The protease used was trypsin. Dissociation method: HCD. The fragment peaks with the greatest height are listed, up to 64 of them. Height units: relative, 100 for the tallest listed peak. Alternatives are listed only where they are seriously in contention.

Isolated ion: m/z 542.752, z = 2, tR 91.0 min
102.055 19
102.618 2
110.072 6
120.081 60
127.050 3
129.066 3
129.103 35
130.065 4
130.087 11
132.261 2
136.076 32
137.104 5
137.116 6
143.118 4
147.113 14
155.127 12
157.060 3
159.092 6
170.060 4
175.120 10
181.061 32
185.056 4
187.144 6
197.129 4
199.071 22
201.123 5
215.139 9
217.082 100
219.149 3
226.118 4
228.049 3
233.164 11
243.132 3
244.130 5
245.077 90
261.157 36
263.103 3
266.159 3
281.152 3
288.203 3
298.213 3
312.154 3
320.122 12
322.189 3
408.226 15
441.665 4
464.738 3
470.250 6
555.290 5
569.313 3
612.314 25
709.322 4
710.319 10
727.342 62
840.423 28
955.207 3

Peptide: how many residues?
It has 9 residues.

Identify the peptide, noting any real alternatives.
DELN[+0.9840]GFFNK [0.99]

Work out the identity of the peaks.
E immonium = 102.055, F immonium = 120.081, y(1)-H2O = 129.103, y(1)-NH3 = 130.087, y(1) = 147.113, internal EL-CO = 215.139, a(2) = 217.082, internal EL = 243.132, y(2)-NH3 = 244.130, b(2) = 245.077, y(2) = 261.157, internal N[+0.9840]GF = 320.122, y(3) = 408.226, y(4) = 555.290, y(5) = 612.314, y(6)-NH3 = 710.319, y(6) = 727.342, y(7) = 840.423

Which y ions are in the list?
y1, y2, y3, y4, y5, y6 and y7.